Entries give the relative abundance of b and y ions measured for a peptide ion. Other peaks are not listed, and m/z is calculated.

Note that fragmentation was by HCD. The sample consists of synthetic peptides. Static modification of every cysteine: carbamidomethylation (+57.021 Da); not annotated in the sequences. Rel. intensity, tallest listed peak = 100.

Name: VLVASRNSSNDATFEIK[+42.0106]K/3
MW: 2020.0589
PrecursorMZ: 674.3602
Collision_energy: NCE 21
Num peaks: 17
147.113 4 y1
213.160 26 b2
312.228 7 b3
317.218 2 y2
430.302 2 y3
559.345 2 y4
572.291 10 b11^2
607.810 10 b12^2
658.334 9 b13^2
706.413 10 y5
807.461 12 y6
819.908 13 y14^2
855.426 37 y15^2
878.498 5 y7
904.961 100 y16^2
937.984 2 b17^2
961.503 6 y17^2

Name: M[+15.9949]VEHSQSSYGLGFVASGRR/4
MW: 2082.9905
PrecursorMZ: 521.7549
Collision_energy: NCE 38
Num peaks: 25
130.085 6 y3^3
175.119 45 y1
247.111 4 b2
273.659 2 y5^2
323.193 6 y6^2
364.655 4 b6^2
376.154 8 b3
388.242 2 y3
396.727 9 y7^2
425.238 53 y8^2
475.274 8 y4
481.780 20 y9^2
510.291 100 y10^2
513.213 6 b4
546.311 17 y5
570.289 2 y16^3
591.823 41 y11^2
600.245 2 b5
635.339 31 y12^2
645.379 8 y6
678.855 31 y13^2
728.303 4 b6
742.884 5 y14^2
786.400 15 y15^2
849.469 6 y8

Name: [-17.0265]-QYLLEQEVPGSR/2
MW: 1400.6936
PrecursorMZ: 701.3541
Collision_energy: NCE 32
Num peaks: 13
175.119 7 y1
275.103 3 b2
319.172 3 y3
388.187 32 b3
416.225 100 y4
501.271 14 b4
515.294 17 y5
630.313 5 b5
644.336 18 y6
772.395 33 y7
887.415 6 b7
901.437 32 y8
1014.521 5 y9

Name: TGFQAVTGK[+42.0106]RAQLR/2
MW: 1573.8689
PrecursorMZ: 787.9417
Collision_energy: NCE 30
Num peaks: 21
159.076 6 b2
175.119 100 y1
288.203 8 y2
306.145 20 b3
416.262 8 y3
434.203 36 b4
487.299 43 y4
505.241 50 b5
571.344 16 y10^2
604.309 29 b6
635.373 21 y11^2
644.344 7 b12^2
705.357 6 b7
708.907 22 y12^2
737.418 19 y13^2
971.574 9 y8
1088.585 19 b10
1141.680 7 y10
1159.622 7 b11
1287.680 9 b12
1400.765 52 b13

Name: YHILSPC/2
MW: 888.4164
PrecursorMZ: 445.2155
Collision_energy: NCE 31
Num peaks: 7
179.048 55 y1
276.101 98 y2
301.130 100 b2
363.133 9 y3
414.214 56 b3
527.298 8 b4
614.330 26 b5

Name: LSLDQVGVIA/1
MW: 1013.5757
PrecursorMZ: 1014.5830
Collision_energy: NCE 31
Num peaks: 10
201.123 71 b2
203.139 22 y2
314.207 12 b3
429.234 100 b4
458.297 14 y5
557.293 84 b5
656.361 83 b6
713.383 86 b7
812.451 87 b8
925.535 12 b9

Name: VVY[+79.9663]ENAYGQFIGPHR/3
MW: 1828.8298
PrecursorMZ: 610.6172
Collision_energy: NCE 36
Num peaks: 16
175.119 38 y1
199.144 13 b2
205.119 3 y3^2
233.630 3 y4^2
290.172 3 y5^2
409.231 24 y3
442.174 20 b3
466.252 100 y4
571.216 5 b4
579.336 50 y5
685.259 16 b5
726.405 44 y6
756.296 44 b6
854.463 12 y7
911.485 49 y8
1074.548 18 y9

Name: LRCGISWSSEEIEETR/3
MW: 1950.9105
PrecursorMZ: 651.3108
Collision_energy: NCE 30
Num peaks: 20
175.119 23 y1
270.192 4 b2
276.167 47 y2
344.184 6 b6^2
405.209 42 y3
437.224 5 b7^2
487.245 5 b4
534.252 100 y4
600.329 46 b5
647.336 97 y5
687.361 66 b6
776.378 100 y6
873.440 43 b7
905.421 53 y7
960.472 28 b8
992.453 80 y8
1047.504 18 b9
1079.485 57 y9
1176.547 7 b10
1305.589 14 b11

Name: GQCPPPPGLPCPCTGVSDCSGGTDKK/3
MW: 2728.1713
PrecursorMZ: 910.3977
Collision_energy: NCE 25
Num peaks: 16
186.087 10 b2
275.208 4 y2
346.118 33 b3
443.171 2 b4
540.224 1 b5
784.838 2 y15^2
852.388 2 y8
904.435 4 b9
913.379 5 y17^2
998.432 2 y19^2
1046.958 4 y20^2
1054.447 3 y10
1095.485 17 y21^2
1144.011 31 y22^2
1192.538 100 y23^2
1272.553 4 y24^2

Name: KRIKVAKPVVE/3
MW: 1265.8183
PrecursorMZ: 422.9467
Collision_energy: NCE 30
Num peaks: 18
148.060 100 y1
247.129 23 y2
263.695 4 b4^2
313.229 8 b5^2
348.748 4 b6^2
398.287 7 b3
412.795 22 b7^2
443.250 11 y4
461.321 10 b8^2
510.856 66 b9^2
526.382 13 b4
560.390 48 b10^2
571.345 4 y5
625.451 3 b5
642.382 10 y6
696.488 6 b6
741.451 3 y7
824.583 18 b7

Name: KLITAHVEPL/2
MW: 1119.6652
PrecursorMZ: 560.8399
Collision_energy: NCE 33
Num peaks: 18
132.102 7 y1
229.155 100 y2
242.186 3 b2
332.711 10 b6^2
355.270 3 b3
358.197 1 y3
382.245 4 b7^2
446.766 7 b8^2
456.318 1 b4
495.293 3 b9^2
527.355 6 b5
594.325 3 y5
664.414 14 b6
763.482 13 b7
766.409 4 y7
879.493 8 y8
892.525 37 b8
992.578 4 y9